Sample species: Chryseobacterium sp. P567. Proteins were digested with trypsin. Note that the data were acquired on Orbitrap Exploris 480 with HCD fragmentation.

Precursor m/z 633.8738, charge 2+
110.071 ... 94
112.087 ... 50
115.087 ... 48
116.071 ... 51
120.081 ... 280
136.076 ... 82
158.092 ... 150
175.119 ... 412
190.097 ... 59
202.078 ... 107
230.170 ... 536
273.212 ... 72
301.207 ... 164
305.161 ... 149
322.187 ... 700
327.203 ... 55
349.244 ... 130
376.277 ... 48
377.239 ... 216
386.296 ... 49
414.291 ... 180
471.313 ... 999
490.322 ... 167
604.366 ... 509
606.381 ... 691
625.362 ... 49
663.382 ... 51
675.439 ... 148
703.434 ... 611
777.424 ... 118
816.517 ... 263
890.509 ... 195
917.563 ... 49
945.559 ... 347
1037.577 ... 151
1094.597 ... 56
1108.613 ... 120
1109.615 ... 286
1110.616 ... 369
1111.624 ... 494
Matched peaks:
imm(R-NH3)	112.087
imm(F)	120.081
y1-NH3	158.092
y1	175.119
intact tag	230.170
y2-NH3	305.161
y2	322.187
internal LNV	327.203
a1	349.244
b1	377.239
b2	490.322
b3	604.366
precursor-NH3++	625.362
y5	663.382
a4	675.439
b4	703.434
y6	777.424
b5	816.517
y7	890.509
a6	917.563
b6	945.559
Candidate peptides: {"(tmt)-FLNVIEFR": "firm, 99%"}
Mods: a TMT 6/10/11-plex tag on the N-terminus | Theoretical neutral mass: 1265.7335 Da | Mass error: -0.4 ppm | Explained intensity: 56% | Cleavages seen: 7 of 7 | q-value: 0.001 | Order not fixed by the main ion series: none